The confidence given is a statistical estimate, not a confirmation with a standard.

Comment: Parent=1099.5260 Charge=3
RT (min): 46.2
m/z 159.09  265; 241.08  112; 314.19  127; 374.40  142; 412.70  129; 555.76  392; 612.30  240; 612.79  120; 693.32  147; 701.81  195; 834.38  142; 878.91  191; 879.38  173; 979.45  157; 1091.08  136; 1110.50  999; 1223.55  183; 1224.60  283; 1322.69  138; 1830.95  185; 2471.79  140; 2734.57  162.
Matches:
1) EFIMDHSPTASWLSTAEAVLPADHDWVDR (confidence 60%)
Ions assigned:
159.09,Imm-W
555.76,y9^2
612.30,y10^2
701.81,b12^2
878.91,b16-H2O^2
1110.50,y9

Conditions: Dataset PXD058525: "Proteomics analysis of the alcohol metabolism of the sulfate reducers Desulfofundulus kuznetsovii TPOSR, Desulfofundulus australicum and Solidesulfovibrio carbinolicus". Sample details: material: cells; genotype: wild type; treatment: electron donor: methanol; dose: 20 mM; medium: sulfate basal medium with cobalt and vitamin B12; time: mid-exponential phase. The digesting enzyme was trypsin. Tandem mass spectra were obtained on Orbitrap Exploris 480 by means of HCD fragmentation.